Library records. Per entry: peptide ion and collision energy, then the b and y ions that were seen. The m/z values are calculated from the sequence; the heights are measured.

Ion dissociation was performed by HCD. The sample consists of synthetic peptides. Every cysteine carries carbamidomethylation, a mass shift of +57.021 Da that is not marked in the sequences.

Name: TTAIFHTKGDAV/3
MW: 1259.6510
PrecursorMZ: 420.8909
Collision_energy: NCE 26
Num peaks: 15
118.0863 17 y1
189.1234 7 y2
203.1026 25 b2
274.1397 2 b3
364.1903 19 y7(2+)
437.7245 50 y8(2+)
489.2667 8 y5
494.2665 28 y9(2+)
529.7851 100 y10(2+)
572.2933 6 b11(2+)
580.3090 55 y11(2+)
590.3144 27 y6
727.3734 33 y7
874.4418 31 y8
987.5258 4 y9

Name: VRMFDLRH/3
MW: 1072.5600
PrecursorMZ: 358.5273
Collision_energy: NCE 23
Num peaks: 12
156.0768 17 y1
213.1346 100 y3(2+)
256.1768 7 b2
312.1779 9 y2
387.2173 10 b3
425.2619 8 y3
459.7525 17 b7(2+)
487.7531 8 y7(2+)
534.2857 5 b4
540.2889 9 y4
649.3126 66 b5
687.3573 2 y5

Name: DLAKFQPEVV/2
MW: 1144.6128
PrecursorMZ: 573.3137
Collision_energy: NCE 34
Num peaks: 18
118.0863 41 y1
217.1547 87 y2
229.1183 97 b2
300.1554 23 b3
346.1973 2 y3
352.1923 26 b6(2+)
400.7187 16 b7(2+)
428.2504 13 b4
443.2500 34 y4
465.2400 7 b8(2+)
571.3086 1 y5
575.3188 20 b5
703.3774 100 b6
800.4301 9 b7
846.4720 3 y7
917.5091 9 y8
929.4727 53 b8
1028.5411 5 b9

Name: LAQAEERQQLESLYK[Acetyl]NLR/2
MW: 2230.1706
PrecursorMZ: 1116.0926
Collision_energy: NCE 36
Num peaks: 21
175.1190 100 y1
185.1284 16 b2
288.2030 19 y2
313.1870 52 b3
384.2242 12 b4
402.2459 15 y3
572.3515 21 y4
735.4148 45 y5
795.4415 59 y12(2+)
798.4105 14 b7
848.4988 14 y6
859.9628 77 y13(2+)
935.5309 91 y7
1064.5735 59 y8
1167.6117 12 b10
1177.6576 47 y9
1296.6543 18 b11
1305.7162 43 y10
1383.6863 13 b12
1433.7747 40 y11
1496.7704 13 b13

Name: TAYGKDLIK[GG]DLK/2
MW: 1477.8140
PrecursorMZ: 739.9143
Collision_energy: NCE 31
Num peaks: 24
147.1128 28 y1
173.0921 38 b2
260.1969 58 y2
336.1554 10 b3
375.2238 21 y3
393.1768 8 b4
521.2719 4 b5
543.8295 12 y8(2+)
572.3402 24 y9(2+)
617.3617 40 y4
636.2988 13 b6
653.8719 100 y10(2+)
689.3904 21 y11(2+)
730.4457 23 y5
749.3828 16 b7
843.5298 22 y6
862.4669 14 b8
958.5568 60 y7
1086.6517 14 y8
1104.6047 7 b9
1143.6732 43 y9
1219.6317 19 b10
1306.7366 18 y10
1332.7158 5 b11

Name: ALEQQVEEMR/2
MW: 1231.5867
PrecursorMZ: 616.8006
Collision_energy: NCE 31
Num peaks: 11
175.1190 39 y1
185.1284 73 b2
306.1594 45 y2
314.1711 13 b3
435.2020 37 y3
442.2296 5 b4
564.2446 99 y4
663.3130 95 y5
791.3716 96 y6
919.4302 87 y7
1048.4728 100 y8